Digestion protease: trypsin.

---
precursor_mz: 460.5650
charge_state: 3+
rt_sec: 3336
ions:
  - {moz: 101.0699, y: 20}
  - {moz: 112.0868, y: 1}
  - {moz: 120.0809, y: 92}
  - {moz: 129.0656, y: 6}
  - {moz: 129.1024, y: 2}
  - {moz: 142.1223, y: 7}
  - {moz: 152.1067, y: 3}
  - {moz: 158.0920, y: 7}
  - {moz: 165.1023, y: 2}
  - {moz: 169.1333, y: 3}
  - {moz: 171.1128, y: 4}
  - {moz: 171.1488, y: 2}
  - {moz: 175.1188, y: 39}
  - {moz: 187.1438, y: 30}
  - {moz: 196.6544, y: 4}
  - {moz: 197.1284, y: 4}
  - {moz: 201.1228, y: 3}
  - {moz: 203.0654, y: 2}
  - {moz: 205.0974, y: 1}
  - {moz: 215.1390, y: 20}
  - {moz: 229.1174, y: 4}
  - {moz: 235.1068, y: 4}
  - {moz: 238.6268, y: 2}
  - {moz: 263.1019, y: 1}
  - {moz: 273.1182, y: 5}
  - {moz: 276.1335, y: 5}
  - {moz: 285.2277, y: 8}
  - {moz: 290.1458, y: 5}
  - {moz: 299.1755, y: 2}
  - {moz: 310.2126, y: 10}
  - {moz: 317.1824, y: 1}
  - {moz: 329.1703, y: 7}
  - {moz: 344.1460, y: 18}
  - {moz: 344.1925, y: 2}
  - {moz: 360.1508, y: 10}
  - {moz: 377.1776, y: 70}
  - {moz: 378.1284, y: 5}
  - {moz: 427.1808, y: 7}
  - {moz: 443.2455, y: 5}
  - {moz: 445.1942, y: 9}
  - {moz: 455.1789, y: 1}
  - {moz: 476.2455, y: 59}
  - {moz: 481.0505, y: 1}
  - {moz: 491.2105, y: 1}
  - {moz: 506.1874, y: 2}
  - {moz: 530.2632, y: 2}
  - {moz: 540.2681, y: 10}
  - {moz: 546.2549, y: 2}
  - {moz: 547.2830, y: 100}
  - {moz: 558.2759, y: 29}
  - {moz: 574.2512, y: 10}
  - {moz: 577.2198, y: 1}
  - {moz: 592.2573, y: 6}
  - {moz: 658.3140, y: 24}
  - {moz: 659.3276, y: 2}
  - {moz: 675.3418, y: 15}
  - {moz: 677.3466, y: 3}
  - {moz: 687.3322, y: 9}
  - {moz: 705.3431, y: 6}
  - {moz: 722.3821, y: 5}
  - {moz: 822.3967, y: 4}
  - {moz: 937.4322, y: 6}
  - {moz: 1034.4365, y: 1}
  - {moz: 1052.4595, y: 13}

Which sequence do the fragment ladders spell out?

The precursor appears at m/z 460.5650 with charge 3+; its neutral mass is 1378.673 Da.

y ions: C-terminus first, starting mass water plus a proton (19.018):
y1 175.1188: +156.1010 = R
y2 290.1458: +115.0270 = D
y3 377.1776: +87.0318 = S
y4 476.2455: +99.0679 = V
y5 547.2830: +71.0375 = A
y6 675.3418: +128.0588 = Q
y8 937.4322: +262.0904 = maybe D + F, or M + M; order not shown
y9 1052.4595: +115.0273 = D
Subtract the last y ion from the whole peptide (MH+): 327.22 = a gap (residues unknown)

From a start of one proton (1.007), the b ions read from the N-terminal end:
b2 215.1390: +214.1317 = maybe L/I + T; order not shown
b4 443.2455: +228.1065 = maybe D + L/I, or E + V, or M + P; order not shown
b5 558.2759: +115.0304 = D
b6 705.3431: +147.0672 = F

b 215.1390 plus y 1052.4595 differs from the neutral mass plus two protons by 113.09 = L/I

That gives {214.1317}LDDFQAVSDR; these steps do not settle the rest. Read L as L or I.

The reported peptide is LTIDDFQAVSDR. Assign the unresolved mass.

Gap 214.1317 -> LT (214.132)
The peptide's calculated mass is 1378.673 Da.

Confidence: 99%
Fragment annotation: 101.0699 imm. Q; 112.0868 imm. R-NH3; 120.0809 imm. F; 158.0920 y(1)-NH3; 171.1128 int(AV); 175.1188 y(1); 187.1438 a(2); 197.1284 b(2)-H2O; 201.1228 int(ID-CO); 203.0654 int(SD); 215.1390 b(2); 229.1174 int(ID); 235.1068 int(DF-CO); 238.6268 y(4)^2; 263.1019 int(DF); 273.1182 y(2)-NH3; 276.1335 int(FQ); 290.1458 y(2); 310.2126 b(3)-H2O; 329.1703 y(6)-H2O^2; 344.1460 int(IDD); 360.1508 y(3)-NH3; 377.1776 y(3); 378.1284 int(DDF); 443.2455 b(4); 445.1942 int(TIDD); 476.2455 y(4); 491.2105 int(IDDF); 506.1874 int(DDFQ); 540.2681 b(5)-H2O; 547.2830 y(5); 558.2759 b(5); 658.3140 y(6)-NH3; 675.3418 y(6); 677.3466 a(6); 687.3322 b(6)-H2O; 705.3431 b(6); 937.4322 y(8); 1052.4595 y(9)